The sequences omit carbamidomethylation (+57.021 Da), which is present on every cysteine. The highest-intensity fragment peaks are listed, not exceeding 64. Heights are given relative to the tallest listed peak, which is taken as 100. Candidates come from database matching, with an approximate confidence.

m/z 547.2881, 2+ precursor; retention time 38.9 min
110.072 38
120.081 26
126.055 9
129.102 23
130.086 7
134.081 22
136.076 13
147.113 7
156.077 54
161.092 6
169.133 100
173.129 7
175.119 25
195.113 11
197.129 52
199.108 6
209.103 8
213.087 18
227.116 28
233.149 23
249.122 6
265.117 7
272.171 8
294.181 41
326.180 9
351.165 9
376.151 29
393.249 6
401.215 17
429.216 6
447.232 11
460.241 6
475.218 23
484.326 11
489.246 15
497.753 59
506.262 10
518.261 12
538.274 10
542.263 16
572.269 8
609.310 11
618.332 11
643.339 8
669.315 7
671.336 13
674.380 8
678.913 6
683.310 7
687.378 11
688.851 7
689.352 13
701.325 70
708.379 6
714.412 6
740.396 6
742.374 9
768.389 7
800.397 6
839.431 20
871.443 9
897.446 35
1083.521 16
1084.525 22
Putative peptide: VPPVPDYVAH (confident, 99%)
Modified residues: none
Monoisotopic mass: 1092.5604 Da
Precursor mass error: +1.1 ppm
Protein match: U5 small nuclear ribonucleoprotein TSSC4 (TSSC4, Q9Y5U2)
Residues: 149-158
Measured neutral mass: 1092.562 Da
Residues whose order the peaks leave open: P5-D6
Peaks accounted for: imm. H (110.07) | imm. Y (136.08) | y1 (156.08) | a2 (169.13) | int PP (195.11) | b2 (197.13) | y2-H2O (209.10) | int PD (213.09) | y2 (227.12) | b3 (294.18) | y3 (326.18) | y6++ (351.17) | int PDY (376.15) | b4 (393.25) | int VPDY (475.22) | y4 (489.25) | y9++ (497.75) | int PPVPD (506.26) | int PVPDY (572.27) | int PVPDYV (671.34) | y6-H2O (683.31) | y6 (701.33) | a7 (740.40) | b7 (768.39) | y7 (800.40) | y8 (897.45)

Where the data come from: The sample comes from Homo sapiens. Fragmentation method: HCD.